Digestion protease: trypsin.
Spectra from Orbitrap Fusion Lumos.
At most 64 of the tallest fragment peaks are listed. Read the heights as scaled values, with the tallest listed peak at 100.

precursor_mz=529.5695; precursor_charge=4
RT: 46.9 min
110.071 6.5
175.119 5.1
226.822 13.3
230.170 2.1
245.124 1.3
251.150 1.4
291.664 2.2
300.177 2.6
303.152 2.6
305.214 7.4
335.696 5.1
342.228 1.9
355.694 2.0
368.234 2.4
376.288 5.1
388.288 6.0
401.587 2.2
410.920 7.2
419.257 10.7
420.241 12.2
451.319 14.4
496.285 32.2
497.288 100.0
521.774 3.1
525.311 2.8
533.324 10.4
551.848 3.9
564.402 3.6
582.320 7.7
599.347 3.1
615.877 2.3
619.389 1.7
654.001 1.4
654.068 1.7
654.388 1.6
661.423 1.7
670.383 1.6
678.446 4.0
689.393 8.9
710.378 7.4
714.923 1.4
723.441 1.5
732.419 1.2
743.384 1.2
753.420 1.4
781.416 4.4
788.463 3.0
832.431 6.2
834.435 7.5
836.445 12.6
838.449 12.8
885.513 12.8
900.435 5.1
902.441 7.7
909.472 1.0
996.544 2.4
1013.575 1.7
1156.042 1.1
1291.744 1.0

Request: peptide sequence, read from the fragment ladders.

The precursor at m/z 529.5695, charge 4+, has a neutral mass of 2114.249 Da.

From a start of water plus a proton (19.018), the y ions read from the C-terminal end:
y1 175.119: +156.101 = R
y? 689.393: +514.274 = residues left unassigned
y? 788.463: +99.070 = V
y? 885.513: +97.050 = P
y? 1013.575: +128.062 = Q
Step from the last y ion to MH+: 1101.68 = residues left unassigned

Stepping through the b ions from the N-terminus, beginning from a proton (1.007):
b1 420.241: +419.234 = D with the terminal +304.21
b2 533.324: +113.083 = L/I
b3 670.383: +137.059 = H

b 670.383 plus y 1013.575 differs from the neutral mass plus two protons by 432.31 = K(+304.21)

What the steps support is [TMTpro]-DLHK[TMTpro]QPV[514.274]R; they leave the rest open. Read L as L or I.

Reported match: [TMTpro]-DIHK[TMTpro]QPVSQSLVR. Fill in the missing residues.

514.274: SQSLV, 514.275 by calculation
Calculated mass 2114.246 Da; observed 2114.249 Da.

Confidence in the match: 99%
Annotation: H immonium at 110.071; y1 at 175.119; cleaved tag at 305.214; b3++ at 335.696; b4+++ at 368.234; b5+++ at 410.920; b1 at 420.241; precursor-NH3++++ at 525.311; b2 at 533.324; b4++ at 551.848; b5++ at 615.877; b3 at 670.383; y6 at 689.393; y10-NH3++ at 714.923; y10++ at 723.441; y7 at 788.463; y8 at 885.513; y9-NH3 at 996.544; y9 at 1013.575
Probably co-isolated: [TMTpro]-NYQAQNLK[TMTpro] (3+, m/z 529.64): y1 at 451.319; y2 at 564.402; b2 at 582.320; y3 at 678.446; b3 at 710.378; b4 at 781.416; b5 at 909.472